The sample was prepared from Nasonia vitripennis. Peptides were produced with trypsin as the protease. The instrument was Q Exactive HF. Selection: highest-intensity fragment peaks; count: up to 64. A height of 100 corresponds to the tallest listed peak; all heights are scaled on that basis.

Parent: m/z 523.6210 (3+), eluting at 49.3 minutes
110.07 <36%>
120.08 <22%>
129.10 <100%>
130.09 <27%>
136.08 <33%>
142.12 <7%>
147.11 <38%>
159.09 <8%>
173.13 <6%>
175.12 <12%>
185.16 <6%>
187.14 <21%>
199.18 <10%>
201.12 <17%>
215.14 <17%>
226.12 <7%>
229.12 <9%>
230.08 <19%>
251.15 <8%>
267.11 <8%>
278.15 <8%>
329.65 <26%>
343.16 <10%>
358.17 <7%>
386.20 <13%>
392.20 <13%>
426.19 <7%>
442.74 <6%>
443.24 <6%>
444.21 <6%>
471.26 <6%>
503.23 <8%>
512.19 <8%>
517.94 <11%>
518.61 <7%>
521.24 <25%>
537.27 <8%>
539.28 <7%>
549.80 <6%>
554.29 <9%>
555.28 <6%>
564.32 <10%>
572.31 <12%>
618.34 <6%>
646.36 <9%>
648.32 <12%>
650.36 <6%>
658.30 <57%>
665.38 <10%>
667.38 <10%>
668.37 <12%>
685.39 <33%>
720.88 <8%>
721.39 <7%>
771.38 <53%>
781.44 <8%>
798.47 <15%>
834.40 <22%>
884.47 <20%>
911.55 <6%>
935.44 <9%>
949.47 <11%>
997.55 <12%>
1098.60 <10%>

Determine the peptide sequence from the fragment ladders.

The neutral mass is 1567.841 Da for the 3+ precursor at m/z 523.6210.

Reading the y ions from the C-terminus, with water plus a proton (19.018) as the start:
y1 147.11: +128.09 = K
y2 278.15: +131.04 = M
y3 392.20: +114.05 = N
y4 521.24: +129.04 = E
y5 658.30: +137.06 = H
y6 771.38: +113.08 = L/I
y7 884.47: +113.09 = L/I
y8 997.55: +113.08 = L/I
y9 1098.60: +101.05 = T
Taking the last y ion from MH+ leaves 470.25 = an unassigned stretch

b ladder, starting at 1.007 for a proton, read from the N-terminus:
b(n) 358.17: +357.16 = an unassigned stretch
b(n) 471.26: +113.09 = L/I
b(n) 572.31: +101.05 = T
b(n) 685.39: +113.08 = L/I
b(n) 798.47: +113.08 = L/I
b(n) 911.55: +113.08 = L/I

These singly charged ions give only part of the sequence: [357.16 Da]LTLLLHENMK. Each L may be isoleucine.

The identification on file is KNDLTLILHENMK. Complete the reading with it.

- KND: calculated 357.165, observed 357.16
Calculated mass 1567.839 Da; observed 1567.841 Da.

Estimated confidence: 0.99
Explained peaks:
mz,ion
110.07,imm. H
129.10,y1-H2O
130.09,y1-NH3
147.11,y1
187.14,internal LT-CO
201.12,internal DL-CO
215.14,internal LT
226.12,b2-NH3
229.12,internal DL
230.08,internal ND
251.15,internal LH
267.11,internal HE
278.15,y2
329.65,y5(2+)
343.16,internal NDL
358.17,b3
386.20,y6(2+)
392.20,y3
442.74,y7(2+)
444.21,internal NDLT
471.26,b4
503.23,y4-H2O
517.94,precursor-NH3(3+)
521.24,y4
549.80,y9(2+)
554.29,b5-H2O
555.28,b5-NH3
572.31,b5
646.36,b11(2+)
658.30,y5
667.38,b6-H2O
685.39,b6
720.88,y12(2+)
771.38,y6
781.44,b7-NH3
798.47,b7
884.47,y7
911.55,b8
997.55,y8
1098.60,y9